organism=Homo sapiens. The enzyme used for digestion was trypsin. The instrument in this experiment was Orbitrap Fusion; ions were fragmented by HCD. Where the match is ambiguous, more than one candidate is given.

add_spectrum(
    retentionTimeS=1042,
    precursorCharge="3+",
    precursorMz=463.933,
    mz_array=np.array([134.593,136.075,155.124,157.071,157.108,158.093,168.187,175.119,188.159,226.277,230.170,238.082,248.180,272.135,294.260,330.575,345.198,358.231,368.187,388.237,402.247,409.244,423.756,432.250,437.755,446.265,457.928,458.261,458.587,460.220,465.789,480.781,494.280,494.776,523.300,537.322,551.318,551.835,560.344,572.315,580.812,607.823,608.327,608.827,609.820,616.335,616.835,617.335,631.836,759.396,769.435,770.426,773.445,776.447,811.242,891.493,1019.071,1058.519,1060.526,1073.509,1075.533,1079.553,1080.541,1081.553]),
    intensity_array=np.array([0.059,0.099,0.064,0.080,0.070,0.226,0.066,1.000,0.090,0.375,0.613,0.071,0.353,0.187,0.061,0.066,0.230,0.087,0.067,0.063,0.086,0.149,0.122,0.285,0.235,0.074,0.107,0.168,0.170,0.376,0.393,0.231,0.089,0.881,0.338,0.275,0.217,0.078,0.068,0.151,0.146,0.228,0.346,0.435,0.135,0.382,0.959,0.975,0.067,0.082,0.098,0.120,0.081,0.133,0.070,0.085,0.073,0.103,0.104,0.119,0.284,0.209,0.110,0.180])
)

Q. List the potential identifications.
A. {"(tmt)-DDK(tmt)GNLNR": "99%"}

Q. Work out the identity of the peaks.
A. 157.108 [y1-H2O], 158.093 [y1-NH3], 175.119 [y1], 230.170 [tag ion], 272.135 [y2-NH3], 345.198 [b1], 402.247 [y3], 409.244 [b3++], 437.755 [b4++], 457.928 [parent-H2O+++], 458.261 [parent-NH3+++], 460.220 [b2], 465.789 [y6++], 494.776 [b5++], 523.300 [y7++], 551.318 [b6++]

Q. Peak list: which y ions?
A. y1, y3, y6 and y7.

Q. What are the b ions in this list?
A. b1, b2, b3, b4, b5 and b6.